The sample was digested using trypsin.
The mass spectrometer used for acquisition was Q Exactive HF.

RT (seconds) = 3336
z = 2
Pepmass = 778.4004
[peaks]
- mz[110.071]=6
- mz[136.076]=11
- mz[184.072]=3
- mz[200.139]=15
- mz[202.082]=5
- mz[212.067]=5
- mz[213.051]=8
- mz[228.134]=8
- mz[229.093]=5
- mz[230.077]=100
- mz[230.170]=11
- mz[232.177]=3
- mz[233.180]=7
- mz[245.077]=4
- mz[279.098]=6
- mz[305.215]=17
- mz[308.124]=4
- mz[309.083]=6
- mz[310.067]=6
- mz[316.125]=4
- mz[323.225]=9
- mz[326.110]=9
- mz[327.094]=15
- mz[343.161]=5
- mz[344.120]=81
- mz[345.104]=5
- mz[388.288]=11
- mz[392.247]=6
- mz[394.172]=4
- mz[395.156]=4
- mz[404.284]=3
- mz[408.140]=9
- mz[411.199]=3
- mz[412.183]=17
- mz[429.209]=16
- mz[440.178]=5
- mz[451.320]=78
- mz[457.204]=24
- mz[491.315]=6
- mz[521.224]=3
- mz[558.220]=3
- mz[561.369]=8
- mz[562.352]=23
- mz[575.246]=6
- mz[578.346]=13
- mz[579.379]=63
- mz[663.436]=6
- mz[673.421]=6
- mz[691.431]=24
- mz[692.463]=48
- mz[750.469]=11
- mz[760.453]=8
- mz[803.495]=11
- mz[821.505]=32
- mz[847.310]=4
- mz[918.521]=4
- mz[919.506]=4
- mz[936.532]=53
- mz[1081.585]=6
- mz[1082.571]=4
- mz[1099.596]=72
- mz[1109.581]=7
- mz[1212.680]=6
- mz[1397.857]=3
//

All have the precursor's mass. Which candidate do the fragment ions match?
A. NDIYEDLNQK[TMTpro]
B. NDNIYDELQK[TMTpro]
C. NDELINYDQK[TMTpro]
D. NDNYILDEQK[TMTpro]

The answer is B, NDNIYDELQK[TMTpro]. Matched b and y ions: 4 for A, 10 for B, 3 for C and 6 for D.

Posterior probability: 0.99
Peaks accounted for: {"136.076": "Imm-Y", "200.139": "int(NI-CO)", "202.082": "a2", "212.067": "b2-H2O", "213.051": "b2-NH3", "228.134": "int(NI)", "230.077": "b2", "245.077": "int(DE)", "279.098": "int(YD)", "305.215": "intact tag", "316.125": "a3", "326.110": "b3-H2O", "327.094": "b3-NH3", "343.161": "int(DNI)", "344.120": "b3", "408.140": "int(YDE)", "429.209": "a4", "440.178": "b4-NH3", "451.320": "y1", "457.204": "b4", "521.224": "int(IYDE)", "561.369": "y2-H2O", "562.352": "y2-NH3", "579.379": "y2", "692.463": "y3", "803.495": "y4-H2O", "821.505": "y4", "847.310": "b7-NH3", "918.521": "y5-H2O", "919.506": "y5-NH3", "936.532": "y5", "1081.585": "y6-H2O", "1082.571": "y6-NH3", "1099.596": "y6", "1212.680": "y7"}